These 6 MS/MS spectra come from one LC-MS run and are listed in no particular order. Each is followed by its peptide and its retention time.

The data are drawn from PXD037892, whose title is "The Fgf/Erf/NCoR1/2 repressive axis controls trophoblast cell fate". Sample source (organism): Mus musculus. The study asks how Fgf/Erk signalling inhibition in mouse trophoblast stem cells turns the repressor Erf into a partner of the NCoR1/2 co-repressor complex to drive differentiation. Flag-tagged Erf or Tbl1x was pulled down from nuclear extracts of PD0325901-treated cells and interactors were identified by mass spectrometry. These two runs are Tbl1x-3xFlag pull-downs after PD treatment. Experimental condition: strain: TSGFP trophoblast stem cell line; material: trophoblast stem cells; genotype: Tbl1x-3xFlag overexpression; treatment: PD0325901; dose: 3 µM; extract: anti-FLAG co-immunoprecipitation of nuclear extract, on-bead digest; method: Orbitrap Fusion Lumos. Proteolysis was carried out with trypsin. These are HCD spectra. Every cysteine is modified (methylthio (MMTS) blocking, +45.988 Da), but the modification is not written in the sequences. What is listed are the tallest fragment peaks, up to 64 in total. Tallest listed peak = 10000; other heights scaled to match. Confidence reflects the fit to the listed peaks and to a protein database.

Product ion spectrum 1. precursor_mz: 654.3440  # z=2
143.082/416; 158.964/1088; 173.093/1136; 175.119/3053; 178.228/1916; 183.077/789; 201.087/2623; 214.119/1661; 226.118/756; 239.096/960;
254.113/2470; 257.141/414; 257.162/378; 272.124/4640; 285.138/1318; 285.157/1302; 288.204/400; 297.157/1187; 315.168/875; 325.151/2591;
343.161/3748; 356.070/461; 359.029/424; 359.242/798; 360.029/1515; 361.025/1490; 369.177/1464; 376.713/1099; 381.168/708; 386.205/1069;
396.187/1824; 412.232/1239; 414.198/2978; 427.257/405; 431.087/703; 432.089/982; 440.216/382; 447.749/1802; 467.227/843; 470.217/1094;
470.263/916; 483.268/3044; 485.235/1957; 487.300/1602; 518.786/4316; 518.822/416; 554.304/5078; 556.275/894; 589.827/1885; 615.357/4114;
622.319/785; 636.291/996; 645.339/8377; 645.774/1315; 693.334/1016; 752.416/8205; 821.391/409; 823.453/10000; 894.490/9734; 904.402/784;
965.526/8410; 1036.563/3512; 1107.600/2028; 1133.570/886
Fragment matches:
  143.08 internal AA
  173.09 a2
  175.12 y1
  183.08 b2-H2O
  201.09 b2
  214.12 internal AAA
  254.11 b3-H2O
  272.12 b3
  285.16 internal AAAA
  288.20 y2
  315.17 a4
  325.15 b4-H2O
  343.16 b4
  359.24 y3
  376.71 y6++
  386.21 a5
  396.19 b5-H2O
  412.23 y7++
  414.20 b5
  447.75 y8++
  467.23 b6-H2O
  483.27 y9++
  485.24 b6
  487.30 y4
  518.79 y10++
  554.30 y11++
  556.28 b7
  589.83 y12++
  615.36 y5
  645.34 precursor-H2O++
  693.33 b8
  752.42 y6
  821.39 b9
  823.45 y7
  894.49 y8
  965.53 y9
  1036.56 y10
  1107.60 y11
  1133.57 b12
Proposed peptide: EAAAAAAHQQALR
Confidence in the match: 99%
Runners-up: none close
tR = 28.5 min

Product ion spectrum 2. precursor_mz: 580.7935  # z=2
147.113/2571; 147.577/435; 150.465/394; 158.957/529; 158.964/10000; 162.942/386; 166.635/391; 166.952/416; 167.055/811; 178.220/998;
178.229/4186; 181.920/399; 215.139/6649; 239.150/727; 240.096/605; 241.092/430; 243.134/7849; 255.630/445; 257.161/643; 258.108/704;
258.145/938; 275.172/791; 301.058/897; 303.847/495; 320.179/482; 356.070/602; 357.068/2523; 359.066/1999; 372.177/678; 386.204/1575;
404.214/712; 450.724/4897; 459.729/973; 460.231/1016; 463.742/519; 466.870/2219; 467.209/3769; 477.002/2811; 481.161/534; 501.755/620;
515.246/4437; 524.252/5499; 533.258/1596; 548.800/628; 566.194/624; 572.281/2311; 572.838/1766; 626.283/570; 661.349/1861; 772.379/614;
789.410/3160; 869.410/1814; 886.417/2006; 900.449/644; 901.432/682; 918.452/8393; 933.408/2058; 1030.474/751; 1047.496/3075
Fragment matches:
  147.11 y1
  215.14 a2
  240.10 internal EQ-H2O
  243.13 b2
  257.16 y2-H2O
  258.11 internal EQ
  258.15 y2-NH3
  275.17 y2
  372.18 b3
  386.20 y3-H2O
  404.21 y3
  450.72 y7-H2O++
  459.73 y7++
  460.23 y7++ iso1
  515.25 y4-H2O
  524.25 y8++
  533.26 y4
  572.28 precursor-NH3++
  661.35 y5
  772.38 y6-NH3
  789.41 y6
  886.42 b7
  900.45 y7-H2O
  901.43 y7-NH3
  918.45 y7
  1030.47 y8-NH3
  1047.50 y8
Proposed peptide: IEEQKEEQK
Confidence in the match: 99%
Runners-up: none close
tR = 9.5 min

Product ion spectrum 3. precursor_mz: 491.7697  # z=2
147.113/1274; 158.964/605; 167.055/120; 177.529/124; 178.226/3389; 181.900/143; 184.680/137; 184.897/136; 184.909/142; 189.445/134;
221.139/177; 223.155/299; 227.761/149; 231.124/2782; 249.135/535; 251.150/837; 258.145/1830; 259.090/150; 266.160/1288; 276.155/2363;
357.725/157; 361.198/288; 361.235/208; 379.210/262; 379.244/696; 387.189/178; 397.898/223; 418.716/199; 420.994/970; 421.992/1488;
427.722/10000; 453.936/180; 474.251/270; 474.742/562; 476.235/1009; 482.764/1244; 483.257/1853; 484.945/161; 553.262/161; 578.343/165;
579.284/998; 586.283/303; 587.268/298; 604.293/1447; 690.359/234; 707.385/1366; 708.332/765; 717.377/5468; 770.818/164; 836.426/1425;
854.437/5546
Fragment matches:
  147.11 y1
  223.16 internal HL-CO
  249.14 b2-NH3
  251.15 internal HL
  258.15 y2-H2O
  259.09 internal EE
  266.16 b2
  276.16 y2
  361.24 b3-H2O
  379.21 internal HLQ
  379.24 b3
  387.19 y3-H2O
  418.72 b7++
  427.72 y7++
  476.24 y4
  482.76 precursor-H2O++
  483.26 precursor-NH3++
  578.34 b5
  586.28 y5-H2O
  587.27 y5-NH3
  604.29 y5
  690.36 b6-NH3
  707.39 b6
  717.38 y6
  836.43 b7
  854.44 y7
Proposed peptide: KHLQAEEK
Confidence in the match: 99%
Runners-up: none close
tR = 6.6 min

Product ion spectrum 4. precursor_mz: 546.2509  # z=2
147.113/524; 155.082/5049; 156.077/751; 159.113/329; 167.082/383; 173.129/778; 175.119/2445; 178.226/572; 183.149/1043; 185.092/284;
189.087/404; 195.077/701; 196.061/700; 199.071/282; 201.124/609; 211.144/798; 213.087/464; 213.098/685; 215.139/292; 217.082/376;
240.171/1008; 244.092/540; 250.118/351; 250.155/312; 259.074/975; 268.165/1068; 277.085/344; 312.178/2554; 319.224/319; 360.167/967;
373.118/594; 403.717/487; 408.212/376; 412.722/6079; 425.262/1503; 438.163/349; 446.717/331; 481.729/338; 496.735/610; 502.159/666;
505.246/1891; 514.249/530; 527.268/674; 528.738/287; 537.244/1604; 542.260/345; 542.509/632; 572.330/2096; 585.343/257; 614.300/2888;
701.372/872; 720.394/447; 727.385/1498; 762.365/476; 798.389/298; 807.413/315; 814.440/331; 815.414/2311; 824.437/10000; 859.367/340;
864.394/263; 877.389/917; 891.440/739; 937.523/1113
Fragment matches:
  175.12 y1
  213.09 b2-CH4SO
  259.07 b2-H2O
  277.09 b2
  312.18 y2
  373.12 b3-H2O
  408.21 y6++
  425.26 y3
  481.73 y7++
  502.16 b4-H2O
  514.25 precursor-CH4SO++
  537.24 precursor-H2O++
  572.33 y4
  701.37 y5
  798.39 y6-NH3
  815.41 y6
Proposed peptide: EM(ox)NEFIHR
Confidence in the match: 99%
Runners-up: none close
Likely interfering peptide: GPLPLSSQHR [z=2] - b2 155.08, b3 268.17, y4 527.27, y5 614.30, y6 727.39, y7 824.44, y8 937.52
tR = 42.3 min

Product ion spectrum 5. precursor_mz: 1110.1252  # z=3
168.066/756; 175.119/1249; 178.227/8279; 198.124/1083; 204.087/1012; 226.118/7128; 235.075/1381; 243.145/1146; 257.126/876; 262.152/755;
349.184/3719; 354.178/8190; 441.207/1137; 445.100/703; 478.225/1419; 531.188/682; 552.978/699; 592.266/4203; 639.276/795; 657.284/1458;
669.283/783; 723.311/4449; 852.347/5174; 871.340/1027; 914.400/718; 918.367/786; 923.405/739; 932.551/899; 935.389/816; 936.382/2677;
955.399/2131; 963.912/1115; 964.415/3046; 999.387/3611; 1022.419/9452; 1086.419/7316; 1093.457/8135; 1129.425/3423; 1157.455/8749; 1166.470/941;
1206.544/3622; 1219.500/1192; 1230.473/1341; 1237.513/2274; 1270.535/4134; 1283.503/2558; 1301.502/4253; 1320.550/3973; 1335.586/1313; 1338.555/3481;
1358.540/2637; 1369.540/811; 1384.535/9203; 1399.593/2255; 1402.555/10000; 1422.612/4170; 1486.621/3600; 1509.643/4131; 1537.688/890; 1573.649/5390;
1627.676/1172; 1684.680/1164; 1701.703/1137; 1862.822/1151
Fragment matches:
  175.12 y1
  198.12 internal PQ-CO
  226.12 internal PQ
  235.08 b2
  257.13 internal QQ
  262.15 y2
  349.18 y3
  354.18 internal PQQ
  441.21 internal PQQS
  478.23 y4
  531.19 b5-H2O
  592.27 y5
  657.28 internal PQQSSE
  723.31 y6
  852.35 y7
  871.34 b8
  935.39 y8-CH4SO
  936.38 b9-CH4SO
  955.40 y17-NH3++
  963.91 y17++
  999.39 y8
  1022.42 y9-CH4SO
  1086.42 y9
  1093.46 y10-CH4SO
  1129.43 b10
  1157.46 y10
  1166.47 b11-CH4SO
  1206.54 y11-CH4SO
  1230.47 b11
  1237.51 b12-CH4SO
  1270.54 y11
  1283.50 b12-H2O
  1301.50 b12
  1335.59 y12-CH4SO
  1338.56 b13-CH4SO
  1384.54 b13-H2O
  1399.59 y12
  1402.56 b13
  1422.61 y13-CH4SO
  1486.62 y13
  1509.64 y14-CH4SO
  1573.65 y14
  1627.68 b15
  1684.68 y15-NH3
  1701.70 y15
  1862.82 y17-CH4SO
Proposed peptide: SM(ox)ANEANHEETATPQQSSELASM(ox)EMNESSR
Confidence in the match: 99%
Runners-up: none close
tR = 75.5 min

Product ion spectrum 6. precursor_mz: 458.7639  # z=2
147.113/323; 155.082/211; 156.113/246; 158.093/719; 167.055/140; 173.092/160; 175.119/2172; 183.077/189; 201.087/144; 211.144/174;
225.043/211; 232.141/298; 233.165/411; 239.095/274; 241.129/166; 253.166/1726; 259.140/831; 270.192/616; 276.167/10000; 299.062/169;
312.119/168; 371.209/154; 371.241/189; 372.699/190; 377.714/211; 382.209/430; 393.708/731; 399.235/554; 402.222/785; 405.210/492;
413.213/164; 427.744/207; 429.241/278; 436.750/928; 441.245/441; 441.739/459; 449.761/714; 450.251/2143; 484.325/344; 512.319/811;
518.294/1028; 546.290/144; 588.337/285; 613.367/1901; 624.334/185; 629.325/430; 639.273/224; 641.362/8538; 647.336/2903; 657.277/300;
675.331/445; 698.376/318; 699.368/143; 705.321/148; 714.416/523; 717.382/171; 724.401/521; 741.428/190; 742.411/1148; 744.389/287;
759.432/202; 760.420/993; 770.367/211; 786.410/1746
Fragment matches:
  158.09 y1-NH3
  175.12 y1
  253.17 b2-NH3
  259.14 y2-NH3
  270.19 b2
  276.17 y2
  371.24 a3
  382.21 b3-NH3
  393.71 y6-NH3++
  399.24 b3
  402.22 y6++
  405.21 y3
  449.76 precursor-H2O++
  450.25 precursor-NH3++
  484.33 a4
  512.32 b4
  518.29 y4
  613.37 a5
  624.33 b5-NH3
  629.33 y5-H2O
  641.36 b5
  647.34 y5
  714.42 a6
  724.40 b6-H2O
  742.41 b6
  786.41 y6-NH3
Proposed peptide: IRELETR
Confidence in the match: 99%
Runners-up: none close
tR = 26.4 min